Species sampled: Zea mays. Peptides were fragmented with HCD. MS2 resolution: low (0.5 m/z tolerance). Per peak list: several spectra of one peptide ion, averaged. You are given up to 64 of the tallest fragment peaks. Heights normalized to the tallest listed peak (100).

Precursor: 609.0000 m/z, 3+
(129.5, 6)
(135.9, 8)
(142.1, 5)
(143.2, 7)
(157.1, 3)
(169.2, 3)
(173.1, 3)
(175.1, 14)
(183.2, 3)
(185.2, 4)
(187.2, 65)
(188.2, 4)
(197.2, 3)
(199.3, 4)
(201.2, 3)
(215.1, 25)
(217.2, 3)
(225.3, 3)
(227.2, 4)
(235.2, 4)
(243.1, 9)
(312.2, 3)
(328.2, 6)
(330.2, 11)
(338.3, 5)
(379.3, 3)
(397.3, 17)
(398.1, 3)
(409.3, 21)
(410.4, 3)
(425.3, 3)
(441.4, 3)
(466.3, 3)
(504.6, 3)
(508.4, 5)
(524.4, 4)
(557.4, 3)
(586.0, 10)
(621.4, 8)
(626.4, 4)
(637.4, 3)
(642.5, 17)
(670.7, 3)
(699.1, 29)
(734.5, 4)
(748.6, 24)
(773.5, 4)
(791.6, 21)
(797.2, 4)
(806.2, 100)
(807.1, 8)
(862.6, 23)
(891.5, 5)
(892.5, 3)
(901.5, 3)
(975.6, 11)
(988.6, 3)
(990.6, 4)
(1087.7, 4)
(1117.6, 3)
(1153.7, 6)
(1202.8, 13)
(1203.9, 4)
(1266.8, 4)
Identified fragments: 157.1 (y1-H2O); 175.1 (y1); 187.2 (a2); 197.2 (b2-H2O); 215.1 (b2); 312.2 (b3-H2O); 330.2 (b3); 338.3 (y2); 397.3 (y6²⁺); 409.3 (y3); 410.4 (y3 iso1); 504.6 (y8²⁺); 586.0 (y9²⁺ or b10-H2O²⁺); 642.5 (y10²⁺ or b11-H2O²⁺); 699.1 (y11²⁺); 748.6 (y12²⁺); 806.2 (y13²⁺); 862.6 (y14²⁺)
Putative peptide: TIDVLLYVDRLDAYR 99%
PTMs: none
Theoretical neutral mass: 1823.9781 Da
Residues the ladder does not order: L5-Y7, V8-D9, R10-D12